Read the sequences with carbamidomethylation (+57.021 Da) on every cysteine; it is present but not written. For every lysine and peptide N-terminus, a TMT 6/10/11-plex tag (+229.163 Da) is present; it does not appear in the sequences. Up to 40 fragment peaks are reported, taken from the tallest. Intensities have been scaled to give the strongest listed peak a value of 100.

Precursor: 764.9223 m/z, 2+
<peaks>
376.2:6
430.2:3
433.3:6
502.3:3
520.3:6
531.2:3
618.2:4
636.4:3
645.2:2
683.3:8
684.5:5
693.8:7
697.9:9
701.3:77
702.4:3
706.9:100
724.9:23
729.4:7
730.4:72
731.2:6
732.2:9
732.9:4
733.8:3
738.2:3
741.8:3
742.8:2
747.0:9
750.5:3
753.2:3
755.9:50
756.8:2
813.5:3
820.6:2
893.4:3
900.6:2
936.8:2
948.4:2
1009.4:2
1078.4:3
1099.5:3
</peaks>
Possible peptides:
1) SITST[Phospho]PLSGK	90%
2) SITS[Phospho]TPLSGK	5%
Molecular formula: C58[13C]8H116N13[15N]2O23P
Precursor error: -1.0 ppm
Backbone bonds with an ion: 7 of 9
Protein's organism: Homo sapiens
Measured neutral mass: 1527.830 Da
Order not fixed by the main ion series: S1-I2, P6-L7
Ions assigned for the first candidate: [(376.2, "y1+"), (430.2, "b2+"), (433.3, "y2+"), (502.3, "y3-H2O+"), (520.3, "y3+"), (531.2, "b3+"), (618.2, "b4+"), (701.3, "b5-H3PO4+"), (702.4, "b5-H3PO4+ M+1"), (730.4, "y5+"), (755.9, "prec-H2O++"), (813.5, "y6-H3PO4+"), (893.4, "y6-H2O+"), (900.6, "y7-H3PO4+"), (1009.4, "b7+"), (1078.4, "b8-H2O+"), (1099.5, "y8+")]

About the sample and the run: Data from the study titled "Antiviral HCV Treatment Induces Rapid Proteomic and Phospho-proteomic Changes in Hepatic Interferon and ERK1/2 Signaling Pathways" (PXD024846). Species of origin: Homo sapiens. Recorded for this sample: material: liver biopsy; clinical group: chronic hepatitis C virus infection; treatment: before and after direct-acting antiviral therapy mixed in TMT plex. Instrument | Orbitrap Fusion. Fragment tolerance: 0.5 m/z.